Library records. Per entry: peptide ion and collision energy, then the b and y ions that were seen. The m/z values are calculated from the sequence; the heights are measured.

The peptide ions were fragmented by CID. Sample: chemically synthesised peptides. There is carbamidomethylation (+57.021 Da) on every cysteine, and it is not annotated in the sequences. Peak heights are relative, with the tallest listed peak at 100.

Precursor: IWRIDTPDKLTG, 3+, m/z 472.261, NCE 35
177.087   4 y2
228.640   1 b3(2+)
285.182   2 b4(2+)
300.171   12 b2
315.676   96 y6(2+)
342.695   30 b5(2+)
366.200   11 y7(2+)
393.219   26 b6(2+)
418.266   4 y4
441.745   22 b7(2+)
456.272   5 b3
499.259   2 b8(2+)
533.293   11 y5
558.306   50 y10(2+)
563.306   7 b9(2+)
569.356   2 b4
619.848   13 b10(2+)
630.346   69 y6
651.346   100 y11(2+)
670.372   14 b11(2+)
684.383   11 b5
731.393   11 y7
785.430   31 b6

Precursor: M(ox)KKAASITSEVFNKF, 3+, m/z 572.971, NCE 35
294.181   8 y2
373.715   15 b7(2+)
392.205   8 y6(2+)
408.224   12 y3
424.239   23 b8(2+)
435.721   8 y7(2+)
467.755   15 b9(2+)
486.245   12 y8(2+)
532.276   54 b10(2+)
542.787   8 y9(2+)
546.307   12 b5
555.293   69 y4
581.810   27 b11(2+)
633.339   4 b6
654.361   35 y5
655.345   38 b12(2+)
712.366   62 b13(2+)
746.423   15 b7
776.414   100 b14(2+)
783.404   19 y6
785.435   4 y14(2+)
847.471   8 b8
870.436   27 y7
971.483   15 y8

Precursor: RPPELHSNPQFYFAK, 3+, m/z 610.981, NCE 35
218.150   3 y2
254.161   6 b2
338.179   2 y5(2+)
365.218   37 y3
409.219   34 b7(2+)
450.734   66 y7(2+)
466.241   49 b8(2+)
480.257   75 b4
507.756   5 y8(2+)
514.767   5 b9(2+)
528.282   9 y4
551.272   3 y9(2+)
578.797   22 b10(2+)
593.341   40 b5
619.801   8 y10(2+)
652.331   26 b11(2+)
675.350   17 y5
676.343   83 y11(2+)
730.399   23 b6
733.862   42 b12(2+)
789.391   14 y13(2+)
803.409   8 y6
807.397   42 b13(2+)
817.432   3 b7
837.917   31 y14(2+)
842.915   48 b14(2+)
900.461   100 y7
931.474   22 b8
1014.504   18 y8
1101.536   32 y9

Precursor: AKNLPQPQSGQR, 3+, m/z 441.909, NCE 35
200.139   4 b2
314.182   1 b3
326.692   49 b6(2+)
336.675   100 y6(2+)
360.199   5 y3
375.219   2 b7(2+)
400.704   4 y7(2+)
427.266   57 b4
447.231   9 y4
449.230   67 y8(2+)
482.764   3 b9(2+)
505.773   3 y9(2+)
524.319   4 b5
562.794   4 y10(2+)
575.290   4 y5
652.378   37 b6
672.342   74 y6

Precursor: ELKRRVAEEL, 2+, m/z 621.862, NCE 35
243.134   5 b2
342.219   2 b5(2+)
391.753   2 b6(2+)
427.272   10 b7(2+)
436.751   5 y7(2+)
461.224   3 y4
491.793   53 b8(2+)
500.799   28 y8(2+)
527.330   4 b4
556.315   100 b9(2+)
557.341   72 y9(2+)
560.293   2 y5
683.431   2 b5
716.394   9 y6
872.495   2 y7

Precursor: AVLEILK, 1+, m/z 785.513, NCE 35
260.197   7 y2
284.197   15 b3
373.281   25 y3
413.239   84 b4
502.324   17 y4
526.324   100 b5
615.408   25 y5
639.408   27 b6
714.476   3 y6

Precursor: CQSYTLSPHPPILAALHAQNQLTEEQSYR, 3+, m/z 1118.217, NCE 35
376.129   2 b3
425.214   2 y3
539.192   1 b4
553.273   5 y4
640.240   1 b5
682.315   9 y5
691.332   3 b12(2+)
753.324   2 b6
802.377   15 y13(2+)
811.358   6 y6
818.911   2 b15(2+)
840.356   3 b7
858.919   3 y14(2+)
875.453   2 b16(2+)
894.437   4 y15(2+)
912.406   15 y7
929.956   4 y16(2+)
937.408   1 b8
943.983   15 b17(2+)
979.501   15 b18(2+)
986.498   5 y17(2+)
1025.490   13 y8
1043.040   2 y18(2+)
1043.531   11 b19(2+)
1074.467   19 b9
1091.566   8 y19(2+)
1100.552   16 b20(2+)
1140.093   84 y20(2+)
1153.548   7 y9
1164.581   7 b21(2+)
1171.520   1 b10
1208.622   27 y21(2+)
1221.123   3 b22(2+)
1257.148   100 y22(2+)
1267.591   14 y10
1268.573   10 b11
1271.647   3 b23(2+)
1300.664   46 y23(2+)
1336.168   2 b24(2+)
1357.206   21 y24(2+)
1381.657   2 b12
1395.650   19 y11
1400.690   8 b25(2+)
1407.730   22 y25(2+)
1464.719   4 b26(2+)
1466.687   23 y12
1489.262   2 y26(2+)
1494.741   2 b13
1565.778   2 b14
1589.767   2 b28(2+)
1603.746   11 y13
1636.815   2 b15
1716.830   2 y14
1749.899   6 b16
1787.867   2 y15
1858.904   1 y16

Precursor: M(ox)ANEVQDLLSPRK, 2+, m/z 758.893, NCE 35
333.123   5 b3
357.237   10 y6(2+)
400.267   38 y3
462.165   19 b4
487.299   100 y4
561.234   10 b5
600.383   29 y5
649.857   24 y11(2+)
685.840   5 b12(2+)
689.292   5 b6
713.467   76 y6
804.319   14 b7
828.494   29 y7
917.403   10 b8
956.552   52 y8
1030.487   38 b9
1055.621   29 y9
1117.519   10 b10
1184.663   10 y10
1298.706   5 y11